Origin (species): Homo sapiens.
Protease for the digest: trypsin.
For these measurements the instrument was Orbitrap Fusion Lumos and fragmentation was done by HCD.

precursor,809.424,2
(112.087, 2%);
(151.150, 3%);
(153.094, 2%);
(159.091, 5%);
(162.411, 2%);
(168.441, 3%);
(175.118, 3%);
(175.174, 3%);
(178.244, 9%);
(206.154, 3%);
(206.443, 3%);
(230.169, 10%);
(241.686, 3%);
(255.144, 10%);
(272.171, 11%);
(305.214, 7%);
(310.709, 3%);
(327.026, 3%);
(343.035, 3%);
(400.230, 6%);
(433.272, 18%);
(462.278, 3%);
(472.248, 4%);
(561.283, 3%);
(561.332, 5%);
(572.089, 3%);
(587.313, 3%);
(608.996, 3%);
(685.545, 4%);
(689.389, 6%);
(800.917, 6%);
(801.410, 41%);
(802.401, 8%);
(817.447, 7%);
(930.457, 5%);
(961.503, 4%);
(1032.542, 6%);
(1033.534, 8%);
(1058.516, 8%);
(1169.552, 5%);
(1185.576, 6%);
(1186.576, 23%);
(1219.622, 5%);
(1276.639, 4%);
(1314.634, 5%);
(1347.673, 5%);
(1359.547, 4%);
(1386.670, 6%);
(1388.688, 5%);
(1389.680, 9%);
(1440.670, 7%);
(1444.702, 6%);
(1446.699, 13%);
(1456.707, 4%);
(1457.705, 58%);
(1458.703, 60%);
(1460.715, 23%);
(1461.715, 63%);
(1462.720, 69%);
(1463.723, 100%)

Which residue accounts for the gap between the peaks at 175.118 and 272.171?
It works out to 97.053, which fits proline (P) (residue mass 97.053).

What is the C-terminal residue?
It is arginine (R).

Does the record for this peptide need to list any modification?
Yes. Mods: a TMTpro tag on the N-terminus.

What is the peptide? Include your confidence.
[TMTpro]-QQQQSGAWGAPR [very strong]

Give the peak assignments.
112.087 -> immonium R-NH3, 159.091 -> immonium W, 175.118 -> y1+, 255.144 -> y2-NH3+, 272.171 -> y2+, 305.214 -> whole tag, 400.230 -> y4+, 433.272 -> b1+, 561.332 -> b2+, 689.389 -> b3+, 800.917 -> p-NH3++, 801.410 -> y8+, 817.447 -> b4+, 961.503 -> b6+, 1032.542 -> b7+, 1185.576 -> y11+

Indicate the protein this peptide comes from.
Leucine-rich repeat and calponin homology domain-containing protein 4 (LRCH4, O75427), residues 418 to 429.

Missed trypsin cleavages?
No missed sites.

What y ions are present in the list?
y1, y2, y4, y8 and y11.

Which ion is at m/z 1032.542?
For m/z 1032.542, the assignment is b7+: the first 7 residues (QQQQSGA), charge 1+.